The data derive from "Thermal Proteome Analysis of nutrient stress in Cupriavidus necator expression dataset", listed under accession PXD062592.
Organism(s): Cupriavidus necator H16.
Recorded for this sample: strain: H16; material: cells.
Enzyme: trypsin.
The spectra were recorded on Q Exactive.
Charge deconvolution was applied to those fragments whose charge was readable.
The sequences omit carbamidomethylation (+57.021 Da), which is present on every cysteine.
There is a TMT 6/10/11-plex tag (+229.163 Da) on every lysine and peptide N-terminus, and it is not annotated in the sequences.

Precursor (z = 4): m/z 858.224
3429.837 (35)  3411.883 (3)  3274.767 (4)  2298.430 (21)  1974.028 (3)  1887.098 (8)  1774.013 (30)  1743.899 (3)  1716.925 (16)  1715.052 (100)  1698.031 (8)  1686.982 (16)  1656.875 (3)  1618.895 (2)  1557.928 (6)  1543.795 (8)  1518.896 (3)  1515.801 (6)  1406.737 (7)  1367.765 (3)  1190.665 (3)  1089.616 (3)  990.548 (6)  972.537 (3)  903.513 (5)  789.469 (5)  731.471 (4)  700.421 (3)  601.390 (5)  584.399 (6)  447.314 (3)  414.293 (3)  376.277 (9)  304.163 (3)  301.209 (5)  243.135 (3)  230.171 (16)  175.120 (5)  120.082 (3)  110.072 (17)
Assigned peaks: 110.072 imm H, 120.082 imm F, 230.171 intact tag, 301.209 b1, 376.277 y1, 414.293 b2, 584.399 b4, 601.390 y4, 731.471 b5, 789.469 y6, 903.513 b7, 972.537 b8-H2O, 990.548 b8, 1089.616 b9, 1190.665 b10, 1406.737 b12, 1515.801 a13, 1518.896 y11, 1543.795 b13, 1656.875 b14, 1686.982 y13, 1743.899 b15, 1774.013 y14, 1887.098 y15
What it could be:
1) ALGIFGDSVTTDHISPAGSIKDTSPAGK	98%
Modifications: only the fixed ones | Source protein: Aconitate hydratase (acnA, Q0K8F1) | Protein positions: 666-693 | Neutral mass: 3428.867 Da